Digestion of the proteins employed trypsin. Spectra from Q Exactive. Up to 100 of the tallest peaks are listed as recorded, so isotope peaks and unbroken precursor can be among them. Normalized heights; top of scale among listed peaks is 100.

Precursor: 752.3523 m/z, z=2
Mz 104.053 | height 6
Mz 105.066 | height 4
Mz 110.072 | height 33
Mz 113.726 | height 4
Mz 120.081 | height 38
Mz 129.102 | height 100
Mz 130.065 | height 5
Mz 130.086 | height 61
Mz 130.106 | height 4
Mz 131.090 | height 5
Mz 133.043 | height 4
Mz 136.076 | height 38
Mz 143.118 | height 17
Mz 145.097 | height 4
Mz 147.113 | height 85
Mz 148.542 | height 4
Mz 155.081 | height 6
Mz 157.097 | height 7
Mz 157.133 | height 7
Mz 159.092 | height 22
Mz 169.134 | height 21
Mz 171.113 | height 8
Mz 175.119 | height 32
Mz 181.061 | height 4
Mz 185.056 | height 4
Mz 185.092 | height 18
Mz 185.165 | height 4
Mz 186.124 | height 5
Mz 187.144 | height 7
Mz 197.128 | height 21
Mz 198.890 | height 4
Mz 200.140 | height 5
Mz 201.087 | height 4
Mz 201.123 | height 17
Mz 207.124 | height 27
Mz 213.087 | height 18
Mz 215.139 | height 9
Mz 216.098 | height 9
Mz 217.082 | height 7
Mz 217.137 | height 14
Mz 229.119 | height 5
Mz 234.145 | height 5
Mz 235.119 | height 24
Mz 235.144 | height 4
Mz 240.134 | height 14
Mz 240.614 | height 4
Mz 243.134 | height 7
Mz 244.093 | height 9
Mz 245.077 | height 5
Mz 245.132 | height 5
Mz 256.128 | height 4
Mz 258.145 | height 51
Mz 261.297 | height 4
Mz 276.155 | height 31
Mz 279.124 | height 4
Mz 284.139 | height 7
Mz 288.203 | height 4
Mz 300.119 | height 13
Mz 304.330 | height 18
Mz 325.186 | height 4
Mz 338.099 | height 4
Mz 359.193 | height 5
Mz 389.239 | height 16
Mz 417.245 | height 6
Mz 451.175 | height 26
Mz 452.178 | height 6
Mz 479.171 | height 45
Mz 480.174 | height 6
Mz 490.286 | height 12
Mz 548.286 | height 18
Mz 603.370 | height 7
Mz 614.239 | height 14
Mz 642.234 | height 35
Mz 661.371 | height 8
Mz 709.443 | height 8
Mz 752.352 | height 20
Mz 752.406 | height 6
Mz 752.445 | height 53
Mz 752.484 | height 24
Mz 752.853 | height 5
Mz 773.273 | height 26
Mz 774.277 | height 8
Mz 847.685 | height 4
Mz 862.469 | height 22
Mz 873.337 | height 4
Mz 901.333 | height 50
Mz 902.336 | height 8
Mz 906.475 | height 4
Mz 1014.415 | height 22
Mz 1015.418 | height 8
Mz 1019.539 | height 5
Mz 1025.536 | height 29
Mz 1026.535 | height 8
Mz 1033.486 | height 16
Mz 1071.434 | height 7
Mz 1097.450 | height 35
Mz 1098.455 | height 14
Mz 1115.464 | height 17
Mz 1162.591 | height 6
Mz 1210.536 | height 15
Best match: C[Pyro-carbamidomethyl]TPHYMQLTLEK (0.70)
Peak annotations: 104.053 M immonium | 110.072 H immonium | 129.102 y1-H2O+ | 130.086 y1-NH3+ | 130.106 y1-H2O+ isotope | 131.090 y1-NH3+ isotope | 136.076 Y immonium | 147.113 y1+ | 187.144 int LT-CO | 197.128 int LT-H2O | 207.124 int PH-CO | 215.139 int LT | 235.119 int PH | 243.134 int LE | 258.145 y2-H2O+ | 276.155 y2+ | 389.239 y3+ | 451.175 a4+ | 452.178 a4+ isotope | 479.171 b4+ | 480.174 b4+ isotope | 490.286 y4+ | 603.370 y5+ | 614.239 a5+ | 642.234 b5+ | 752.352 precursor++ | 773.273 b6+ | 774.277 b6+ isotope | 862.469 y7+ | 873.337 a7+ | 901.333 b7+ | 902.336 b7+ isotope | 1014.415 b8+ | 1015.418 b8+ isotope | 1025.536 y8+ | 1026.535 y8+ isotope | 1097.450 b9-H2O+ | 1098.455 b9-H2O+ isotope | 1115.464 b9+ | 1162.591 y9+ | 1210.536 b10-H2O+